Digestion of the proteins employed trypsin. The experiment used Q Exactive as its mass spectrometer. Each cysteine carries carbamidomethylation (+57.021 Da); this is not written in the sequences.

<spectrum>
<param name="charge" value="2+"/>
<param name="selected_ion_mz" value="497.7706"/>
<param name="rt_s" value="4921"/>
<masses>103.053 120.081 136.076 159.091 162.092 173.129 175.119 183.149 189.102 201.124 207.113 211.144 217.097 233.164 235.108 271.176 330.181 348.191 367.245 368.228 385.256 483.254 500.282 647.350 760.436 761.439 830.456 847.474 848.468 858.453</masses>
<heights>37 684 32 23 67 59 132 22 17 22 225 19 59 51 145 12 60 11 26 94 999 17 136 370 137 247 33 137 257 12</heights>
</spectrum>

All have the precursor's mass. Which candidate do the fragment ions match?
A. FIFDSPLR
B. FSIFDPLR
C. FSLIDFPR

Choice B (FSIFDPLR). b and y ions that find a matching peak: 3 for A, 8 for B and 6 for C.

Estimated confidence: confident
Peak annotations: 175.119: y1 +R, 385.256: y3 +PL, 500.282: y4 +D, 647.350: y5 +F, 760.436: y6 +I, 847.474: y7 +S, 235.108: b2 +FS, 348.191: b3 +I, 271.176: y2-NH3, 367.245: y3-H2O, 368.228: y3-NH3, 483.254: y4-NH3, 217.097: b2-H2O, 330.181: b3-H2O, 207.113: a2, 173.129: internal SI-CO, 183.149: internal PL-CO, 201.124: internal SI, 211.144: internal PL, 120.081: imm(F)